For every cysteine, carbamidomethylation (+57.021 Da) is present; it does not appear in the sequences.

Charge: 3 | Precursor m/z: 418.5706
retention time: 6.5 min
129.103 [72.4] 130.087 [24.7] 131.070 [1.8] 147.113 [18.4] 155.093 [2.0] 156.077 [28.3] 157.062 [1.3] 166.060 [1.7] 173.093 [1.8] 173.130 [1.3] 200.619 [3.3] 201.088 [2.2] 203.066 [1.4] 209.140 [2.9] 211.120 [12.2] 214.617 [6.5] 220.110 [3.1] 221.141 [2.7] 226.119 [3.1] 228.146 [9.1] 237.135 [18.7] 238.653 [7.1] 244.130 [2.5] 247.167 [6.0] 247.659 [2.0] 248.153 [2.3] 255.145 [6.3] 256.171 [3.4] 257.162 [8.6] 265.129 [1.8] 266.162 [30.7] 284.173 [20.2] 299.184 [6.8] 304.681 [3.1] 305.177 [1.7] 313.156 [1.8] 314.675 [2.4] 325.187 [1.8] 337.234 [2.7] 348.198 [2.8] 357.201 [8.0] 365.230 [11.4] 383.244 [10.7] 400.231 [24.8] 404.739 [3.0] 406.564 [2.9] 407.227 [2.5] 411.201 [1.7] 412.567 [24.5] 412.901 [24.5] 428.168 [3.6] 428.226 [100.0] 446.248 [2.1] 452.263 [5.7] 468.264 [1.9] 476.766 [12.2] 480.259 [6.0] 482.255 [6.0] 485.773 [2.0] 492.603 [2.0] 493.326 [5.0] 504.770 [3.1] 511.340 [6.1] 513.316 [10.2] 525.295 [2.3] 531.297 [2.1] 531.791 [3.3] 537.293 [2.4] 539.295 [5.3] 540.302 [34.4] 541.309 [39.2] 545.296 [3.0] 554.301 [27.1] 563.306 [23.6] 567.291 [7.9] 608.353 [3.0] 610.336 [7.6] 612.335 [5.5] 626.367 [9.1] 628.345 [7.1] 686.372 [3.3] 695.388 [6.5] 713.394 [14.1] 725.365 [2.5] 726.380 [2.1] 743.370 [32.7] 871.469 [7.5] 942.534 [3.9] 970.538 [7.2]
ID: ARAELSDKVHK
Conf.: very strong
Modified residues: none
Calculated monoisotopic mass: 1252.6888 Da
Bonds covered: 9 of 10
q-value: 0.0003
Measured neutral mass: 1252.690 Da
Residues whose order the peaks leave open: A1-R2
Interpreted peaks: 129.103: y1-18; 130.087: y1-17; 147.113: y1; 173.093: int. AE-28; 201.088: int. AE; 203.066: int. SD; 209.140: int. VH-28; 211.120: b2-17; 214.617: b4^2+; 228.146: b2; 237.135: int. VH; 244.130: int. DK; 247.659: y4-17^2+; 256.171: y4^2+; 266.162: y2-18; 284.173: y2; 299.184: b3; 304.681: y5-18^2+; 305.177: y5-17^2+; 314.675: b6^2+; 348.198: y6-18^2+; 357.201: y6^2+; 365.230: y3-18; 383.244: y3; 400.231: a4; 404.739: y7-18^2+; 411.201: b4-17; 412.567: p-18^3+; 412.901: p-17^3+; 428.226: b4; 476.766: b9-18^2+; 480.259: int. DKVH; 485.773: b9^2+; 493.326: y4-18; 511.340: y4; 513.316: a5; 541.309: b5; 545.296: b10-18^2+; 554.301: b10^2+; 608.353: y5-18; 610.336: b6-18; 626.367: y5; 628.345: b6; 695.388: y6-18; 713.394: y6; 725.365: b7-18; 743.370: b7; 871.469: b8; 942.534: a9; 970.538: b9

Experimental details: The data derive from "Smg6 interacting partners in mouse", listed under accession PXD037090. Sample source (organism): Mus musculus. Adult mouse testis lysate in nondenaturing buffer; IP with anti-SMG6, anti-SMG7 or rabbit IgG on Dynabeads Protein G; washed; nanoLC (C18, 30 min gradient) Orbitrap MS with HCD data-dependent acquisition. The sample: material: testis lysate; treatment: immunoprecipitation with anti-SMG7. Enzyme: trypsin. MS/MS on LTQ Orbitrap Elite, fragmentation by HCD.